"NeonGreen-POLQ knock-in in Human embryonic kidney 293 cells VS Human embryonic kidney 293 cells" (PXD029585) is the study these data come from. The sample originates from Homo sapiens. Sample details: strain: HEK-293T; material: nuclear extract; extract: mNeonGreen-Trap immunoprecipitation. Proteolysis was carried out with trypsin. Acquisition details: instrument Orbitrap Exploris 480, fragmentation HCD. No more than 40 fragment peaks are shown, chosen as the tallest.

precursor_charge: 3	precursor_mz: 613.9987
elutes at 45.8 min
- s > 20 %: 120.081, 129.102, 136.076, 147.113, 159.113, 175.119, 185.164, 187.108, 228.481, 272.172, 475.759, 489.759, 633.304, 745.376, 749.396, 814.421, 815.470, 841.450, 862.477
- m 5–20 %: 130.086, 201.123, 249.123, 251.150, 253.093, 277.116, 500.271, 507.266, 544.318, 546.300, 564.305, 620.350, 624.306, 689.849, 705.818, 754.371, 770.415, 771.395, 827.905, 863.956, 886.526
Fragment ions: y1 = 175.119, y4 = 507.266, y5 = 620.350, y6 = 749.396, y7 = 862.477, y8²⁺ = 500.271, y14²⁺ = 814.421, y15²⁺ = 863.956, b7 = 770.415, b8 = 841.450, b9²⁺ = 489.759, b10²⁺ = 546.300, a2 = 185.164, imm F = 120.081
Ranked matches:
  LVTNRGEAHLELNAFR (secure, 99%)
Error: -0.5 ppm
Bond coverage: 9 of 15
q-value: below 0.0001
Protein: Probable phospholipid-transporting ATPase IIA (ATP9A, O75110)
Position in protein: 705-720
Organism: Homo sapiens
Precursor neutral mass: 1838.974 Da
Residues the ladder does not order: T3-E7, N13-F15